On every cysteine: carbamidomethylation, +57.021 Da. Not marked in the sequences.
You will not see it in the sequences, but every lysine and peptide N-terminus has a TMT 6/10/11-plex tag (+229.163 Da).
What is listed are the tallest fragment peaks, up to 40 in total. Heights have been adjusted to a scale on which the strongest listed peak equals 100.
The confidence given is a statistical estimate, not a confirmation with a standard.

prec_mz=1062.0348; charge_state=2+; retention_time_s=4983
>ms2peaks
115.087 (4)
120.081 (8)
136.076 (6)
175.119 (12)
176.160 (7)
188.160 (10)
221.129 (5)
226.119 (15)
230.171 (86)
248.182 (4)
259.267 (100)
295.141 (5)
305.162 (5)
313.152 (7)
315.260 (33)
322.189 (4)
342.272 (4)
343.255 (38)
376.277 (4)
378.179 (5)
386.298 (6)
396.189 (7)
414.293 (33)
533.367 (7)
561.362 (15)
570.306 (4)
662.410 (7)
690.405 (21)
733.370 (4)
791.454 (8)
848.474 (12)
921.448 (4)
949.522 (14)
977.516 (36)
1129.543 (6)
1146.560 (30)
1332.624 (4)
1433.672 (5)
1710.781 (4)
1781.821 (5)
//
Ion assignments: 175.119 y1 +R, 322.189 y2 +F, 570.306 y4 +FT, 733.370 y5 +Y, 921.448 y7 +ST, 1146.560 y9 +PQ, 1332.624 y11 +GE, 1433.672 y12 +T, 343.255 b1 +I, 414.293 b2 +A, 561.362 b3 +F, 690.405 b4 +E, 791.454 b5 +T, 848.474 b6 +G, 977.516 b7 +E, 305.162 y2-NH3, 1129.543 y9-NH3, 315.260 a1, 386.298 a2, 533.367 a3, 662.410 a4, 949.522 a7, 226.119 internal PQ, 295.141 internal PQS-H2O, 313.152 internal PQS, 120.081 Imm-F, 136.076 Imm-Y, 230.171 whole tag
Hits:
#1 IAFETGEPQSTYFTFR [0.99]
Mods: only the fixed ones
Precursor mass error: -1.1 ppm
Bond coverage: 12 of 15
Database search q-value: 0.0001
Protein match: L-cystine-binding protein TcyA (tcyA, P42199)

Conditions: The sample was sourced from Bacillus subtilis PY79. Conditions of this sample: strain: PY79; material: mature spores; extract: high pH reversed-phase peptide fraction; fraction: 5. The protein sample was treated with trypsin for digestion. MS/MS acquired on Orbitrap Fusion.